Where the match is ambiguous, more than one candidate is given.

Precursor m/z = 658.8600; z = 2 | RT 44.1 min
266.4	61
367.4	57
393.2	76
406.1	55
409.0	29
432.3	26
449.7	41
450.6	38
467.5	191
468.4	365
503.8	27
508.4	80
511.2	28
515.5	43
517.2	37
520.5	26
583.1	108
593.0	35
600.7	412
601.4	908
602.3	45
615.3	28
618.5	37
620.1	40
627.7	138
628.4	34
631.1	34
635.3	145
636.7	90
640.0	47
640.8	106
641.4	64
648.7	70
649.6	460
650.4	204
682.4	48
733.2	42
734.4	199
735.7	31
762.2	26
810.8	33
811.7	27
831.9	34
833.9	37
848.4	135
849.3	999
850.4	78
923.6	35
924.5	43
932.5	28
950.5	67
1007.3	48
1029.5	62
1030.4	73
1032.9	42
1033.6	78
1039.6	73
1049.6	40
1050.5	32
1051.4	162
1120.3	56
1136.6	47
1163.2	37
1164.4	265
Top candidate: DR(+6)DLEVDTTLK(+6) (very high, 99%)
Mods: a heavy SILAC label on R2 and a heavy SILAC label on K11; Molecular formula: C42[13C]12H93N15O22; Calculated mass: 1315.7022 Da; Intensity explained: 60%; Protein match: Collagen alpha-1(I) chain (Col1a1, P11087); Taxon: Mus musculus; Order taken from the database: L4-E5
Fragment annotation: y2 at 266.4 | y3 at 367.4 | y4 at 468.4 | y5 at 583.1 | y6 at 682.4 | y8 at 924.5 | y9 at 1039.6 | y10++ at 601.4 | b3 at 393.2 | b5 at 635.3 | b6 at 734.4 | b7 at 849.3 | b8 at 950.5 | b9 at 1051.4 | b10 at 1164.4 | b8-H2O at 932.5 | b9-H2O at 1033.6 | a10 at 1136.6 | p-H2O++ at 649.6 | b7 iso1 at 850.4

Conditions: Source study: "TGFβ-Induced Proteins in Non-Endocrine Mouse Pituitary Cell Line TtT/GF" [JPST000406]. Source species: Mus musculus. Sample conditions: strain: TtT/GF; material: cultured cells; silac mix: vehicle (light) and SB431542 TGFβ receptor I inhibitor (heavy); fraction: fraction 1. Proteins were subjected to digestion with trypsin. Spectra from LTQ Orbitrap. Fragments were measured at unit resolution, so match them within 0.5 m/z.